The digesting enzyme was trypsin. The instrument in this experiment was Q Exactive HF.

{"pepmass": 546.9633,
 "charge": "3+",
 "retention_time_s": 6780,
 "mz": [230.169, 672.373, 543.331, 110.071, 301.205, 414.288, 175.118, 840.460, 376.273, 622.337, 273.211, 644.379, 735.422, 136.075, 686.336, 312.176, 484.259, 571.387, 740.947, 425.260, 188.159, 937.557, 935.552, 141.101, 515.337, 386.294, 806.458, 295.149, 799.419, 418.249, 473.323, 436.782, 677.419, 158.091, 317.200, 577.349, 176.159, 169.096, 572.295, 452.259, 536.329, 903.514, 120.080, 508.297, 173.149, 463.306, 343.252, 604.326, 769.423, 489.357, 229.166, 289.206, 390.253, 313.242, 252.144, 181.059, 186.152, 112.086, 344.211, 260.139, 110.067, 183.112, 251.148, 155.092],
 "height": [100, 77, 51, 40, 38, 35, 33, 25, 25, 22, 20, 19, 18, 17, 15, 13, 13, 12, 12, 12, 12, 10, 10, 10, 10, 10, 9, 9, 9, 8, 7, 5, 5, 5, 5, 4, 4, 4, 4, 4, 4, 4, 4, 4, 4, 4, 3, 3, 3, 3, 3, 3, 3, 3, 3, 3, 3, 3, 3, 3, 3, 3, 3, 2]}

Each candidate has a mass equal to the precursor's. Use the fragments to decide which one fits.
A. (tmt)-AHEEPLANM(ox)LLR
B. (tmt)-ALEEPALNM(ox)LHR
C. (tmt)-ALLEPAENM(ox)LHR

Answer: B

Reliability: 0.99
Ion assignments: 110.071: H immonium | 112.086: R-NH3 immonium | 141.101: int. PA-CO | 158.091: y(1)-NH3 | 169.096: int. PA | 175.118: y(1) | 230.169: intact tag | 251.148: int. LH | 273.211: a(1) | 295.149: y(2)-NH3 | 301.205: b(1) | 312.176: y(2) | 386.294: a(2) | 414.288: b(2) | 425.260: y(3) | 452.259: y(8)-CH4SO^2 | 484.259: y(8)^2 | 508.297: y(4)-CH4SO | 515.337: a(3) | 543.331: b(3) | 572.295: y(4) | 622.337: y(5)-CH4SO | 644.379: a(4) | 672.373: b(4) | 686.336: y(5) | 735.422: y(6)-CH4SO | 769.423: b(5) | 799.419: y(6) | 806.458: y(7)-CH4SO | 840.460: b(6) | 903.514: y(8)-CH4SO